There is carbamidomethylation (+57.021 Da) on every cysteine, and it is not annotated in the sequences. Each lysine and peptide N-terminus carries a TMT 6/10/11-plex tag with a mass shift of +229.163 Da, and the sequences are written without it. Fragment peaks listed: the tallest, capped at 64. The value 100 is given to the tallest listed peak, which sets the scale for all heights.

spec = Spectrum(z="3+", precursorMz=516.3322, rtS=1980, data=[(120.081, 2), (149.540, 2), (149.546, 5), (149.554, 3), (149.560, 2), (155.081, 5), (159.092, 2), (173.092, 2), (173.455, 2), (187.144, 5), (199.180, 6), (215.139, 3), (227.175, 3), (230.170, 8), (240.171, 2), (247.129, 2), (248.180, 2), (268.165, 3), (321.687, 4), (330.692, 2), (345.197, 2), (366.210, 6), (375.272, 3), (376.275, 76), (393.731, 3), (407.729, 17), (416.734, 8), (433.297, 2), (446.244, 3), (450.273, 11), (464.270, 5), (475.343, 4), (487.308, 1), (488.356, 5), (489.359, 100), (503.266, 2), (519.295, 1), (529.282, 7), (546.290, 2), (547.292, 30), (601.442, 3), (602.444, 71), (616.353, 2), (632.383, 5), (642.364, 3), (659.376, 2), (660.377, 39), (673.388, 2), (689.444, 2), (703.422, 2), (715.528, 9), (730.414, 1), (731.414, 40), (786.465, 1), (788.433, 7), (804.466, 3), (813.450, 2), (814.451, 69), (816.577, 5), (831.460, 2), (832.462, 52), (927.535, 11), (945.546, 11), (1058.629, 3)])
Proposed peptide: DTTIATILLK
Est. probability: 99%
Runners-up: n/a
Mods: only the fixed ones | Molecular formula: C65[13C]8H129N13[15N]2O20 | Explained intensity: 82% | Cleavages seen: 9 of 9 | Source protein: A-kinase anchor protein 3 (AKAP3, O75969) | Location: 310-319 | Organism: Homo sapiens | Observed mass: 1545.975 Da
Annotated peaks: 155.081 is int(AT-18) | 173.092 is int(AT) | 187.144 is int(TI-28) | 199.180 is int(IL-28) | 215.139 is int(TI) | 227.175 is int(IL) | 230.170 is intact tag | 345.197 is b1 | 376.275 is y1 | 446.244 is b2 | 489.359 is y2 | 519.295 is a3 | 529.282 is b3-18 | 547.292 is b3 | 602.444 is y3 | 632.383 is a4 | 642.364 is b4-18 | 660.377 is b4 | 703.422 is a5 | 715.528 is y4 | 731.414 is b5 | 804.466 is a6 | 814.451 is b6-18 | 816.577 is y5 | 832.462 is b6 | 927.535 is b7-18 | 945.546 is b7 | 1058.629 is b8

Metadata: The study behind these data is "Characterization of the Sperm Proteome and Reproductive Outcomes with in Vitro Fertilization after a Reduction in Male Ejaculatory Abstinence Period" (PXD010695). Sampled organism(s): Homo sapiens. The proteins underwent trypsin digestion. Spectra were recorded on Orbitrap Fusion using HCD fragmentation.